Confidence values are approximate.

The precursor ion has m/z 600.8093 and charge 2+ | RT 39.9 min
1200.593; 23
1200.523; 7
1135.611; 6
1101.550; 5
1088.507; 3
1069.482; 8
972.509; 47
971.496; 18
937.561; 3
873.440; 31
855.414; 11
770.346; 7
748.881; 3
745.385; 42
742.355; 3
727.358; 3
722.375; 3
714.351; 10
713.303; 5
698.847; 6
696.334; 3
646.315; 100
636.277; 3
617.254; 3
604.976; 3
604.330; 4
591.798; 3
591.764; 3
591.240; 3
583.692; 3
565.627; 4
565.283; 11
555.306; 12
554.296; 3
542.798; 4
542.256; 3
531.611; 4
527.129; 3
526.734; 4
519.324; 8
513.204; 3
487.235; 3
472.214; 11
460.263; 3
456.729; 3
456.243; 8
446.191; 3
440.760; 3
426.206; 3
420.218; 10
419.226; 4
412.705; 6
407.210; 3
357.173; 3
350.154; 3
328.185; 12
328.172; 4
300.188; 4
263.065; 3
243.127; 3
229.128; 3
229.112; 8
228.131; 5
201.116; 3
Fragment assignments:
228.131,internal VQ
300.188,a3
328.185,b3
357.173,internal EVQ
420.218,y3
456.243,b4
555.306,b5
646.315,y5
745.385,y6
873.440,y7
972.509,y8
1101.550,y9
Rank 1: VEVQVPESWK (almost certain)
Mass error: -12.1 ppm; Backbone bonds with an ion: 6 of 9; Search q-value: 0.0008; Measured neutral mass: 1199.604 Da; Residues the ladder does not order: P6-E7, S8-K10

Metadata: The proteins had been digested by trypsin.